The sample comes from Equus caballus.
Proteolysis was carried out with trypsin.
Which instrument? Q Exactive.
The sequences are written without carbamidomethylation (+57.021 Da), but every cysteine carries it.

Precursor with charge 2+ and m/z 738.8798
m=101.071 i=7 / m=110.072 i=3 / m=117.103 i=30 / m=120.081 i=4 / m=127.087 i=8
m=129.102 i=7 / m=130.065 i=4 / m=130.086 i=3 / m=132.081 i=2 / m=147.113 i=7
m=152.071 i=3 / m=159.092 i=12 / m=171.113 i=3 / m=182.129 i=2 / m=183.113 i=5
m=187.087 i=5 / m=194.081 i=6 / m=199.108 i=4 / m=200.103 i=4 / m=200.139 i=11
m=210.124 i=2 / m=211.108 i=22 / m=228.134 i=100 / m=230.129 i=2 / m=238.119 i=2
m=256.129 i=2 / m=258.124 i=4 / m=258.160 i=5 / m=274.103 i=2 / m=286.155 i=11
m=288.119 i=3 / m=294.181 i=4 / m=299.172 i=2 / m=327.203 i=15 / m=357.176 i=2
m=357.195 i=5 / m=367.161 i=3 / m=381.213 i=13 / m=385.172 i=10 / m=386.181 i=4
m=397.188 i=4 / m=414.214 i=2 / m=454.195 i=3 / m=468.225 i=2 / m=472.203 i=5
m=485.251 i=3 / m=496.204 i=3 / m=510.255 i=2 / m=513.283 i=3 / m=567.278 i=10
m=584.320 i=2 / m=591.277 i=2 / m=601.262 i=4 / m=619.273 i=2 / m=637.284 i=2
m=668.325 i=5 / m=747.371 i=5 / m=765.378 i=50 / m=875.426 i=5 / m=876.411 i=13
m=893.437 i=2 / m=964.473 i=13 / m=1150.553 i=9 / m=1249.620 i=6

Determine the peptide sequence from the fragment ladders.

Precursor (2+) at m/z 738.8798: neutral mass 1475.745 Da.

y ions read from the C-terminal end; the starting point is water plus a proton (19.018):
y1 147.113: +128.095 = K
y2 294.181: +147.068 = F
y3 381.213: +87.032 = S
y4 510.255: +129.042 = E
y5 567.278: +57.023 = G
y6 668.325: +101.047 = T
y7 765.378: +97.053 = P
y8 893.437: +128.059 = Q
y9 964.473: +71.036 = A
y10 1150.553: +186.080 = W
y11 1249.620: +99.067 = V
MH+ exceeds the last y ion by 227.13, corresponding to a gap that could be A + R, or L/I + N, or Q + V

The b ladder begins at 1.007 (a proton) and is read from the N-terminus:
b2 228.134: +227.127 = a gap that could be A + R, or L/I + N, or Q + V
b3 327.203: +99.069 = V
b4 513.283: +186.080 = W
b5 584.320: +71.037 = A

Reading, N- to C-terminus: (227.127 Da)VWAQPTGESFK (unresolved stretches are given as masses).

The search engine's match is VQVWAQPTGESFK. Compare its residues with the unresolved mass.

Gap 227.127 -> VQ (227.127)
Calculated mass 1475.741 Da; observed 1475.745 Da.

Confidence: 99%
Annotation:
  101.071 Imm-Q
  120.081 Imm-F
  129.102 y1-H2O+
  130.086 y1-NH3+
  147.113 y1+
  159.092 Imm-W
  171.113 int(PT-CO)
  199.108 int(PT)
  200.103 int(AQ)
  200.139 a2+
  210.124 b2-H2O+
  211.108 b2-NH3+
  228.134 b2+
  230.129 int(WA-CO)
  238.119 int(PTG-H2O)
  256.129 int(PTG)
  258.124 int(WA)
  258.160 int(VW-CO)
  274.103 int(GES)
  286.155 int(VW)
  288.119 int(TGE)
  294.181 y2+
  327.203 b3+
  357.195 int(VWA)
  381.213 y3+
  385.172 int(PTGE)
  386.181 int(WAQ)
  414.214 int(QVW)
  472.203 int(PTGES)
  485.251 int(QVWA)
  510.255 y4+
  513.283 b4+
  567.278 y5+
  584.320 b5+
  619.273 int(PTGESF)
  668.325 y6+
  747.371 y7-H2O+
  765.378 y7+
  875.426 y8-H2O+
  876.411 y8-NH3+
  893.437 y8+
  964.473 y9+
  1150.553 y10+
  1249.620 y11+